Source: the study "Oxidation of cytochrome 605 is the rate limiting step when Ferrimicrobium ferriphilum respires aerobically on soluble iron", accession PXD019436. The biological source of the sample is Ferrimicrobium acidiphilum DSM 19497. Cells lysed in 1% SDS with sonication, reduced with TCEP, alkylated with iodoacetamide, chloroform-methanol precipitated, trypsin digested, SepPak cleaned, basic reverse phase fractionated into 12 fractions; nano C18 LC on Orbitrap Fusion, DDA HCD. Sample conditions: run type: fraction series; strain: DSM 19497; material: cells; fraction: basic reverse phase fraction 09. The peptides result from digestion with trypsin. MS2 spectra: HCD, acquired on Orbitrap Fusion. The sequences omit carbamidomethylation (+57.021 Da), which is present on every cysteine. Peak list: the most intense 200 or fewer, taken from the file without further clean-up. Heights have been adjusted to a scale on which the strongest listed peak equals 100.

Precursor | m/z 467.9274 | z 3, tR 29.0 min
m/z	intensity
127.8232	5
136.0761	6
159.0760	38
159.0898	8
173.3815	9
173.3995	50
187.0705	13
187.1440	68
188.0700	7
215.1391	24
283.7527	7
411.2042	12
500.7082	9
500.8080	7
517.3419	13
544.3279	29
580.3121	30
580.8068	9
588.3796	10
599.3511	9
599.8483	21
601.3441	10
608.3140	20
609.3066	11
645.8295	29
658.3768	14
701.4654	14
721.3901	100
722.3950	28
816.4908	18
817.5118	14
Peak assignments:
a2	159.0760
y10++	544.3279
y7	816.4908
y6	701.4654
b2	187.0705
y4	517.3419
y5	588.3796
y11-H2O++	599.3511
y9++	500.8080
Peptide: DAQSALDLATLRK
Reliability: near certain
Not ruled out: none found
Precursor error: -1.4 ppm | Backbone bonds with an ion: 7 of 12 | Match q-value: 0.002 | Protein's organism: Ferrimicrobium acidiphilum | Measured neutral mass: 1400.760 Da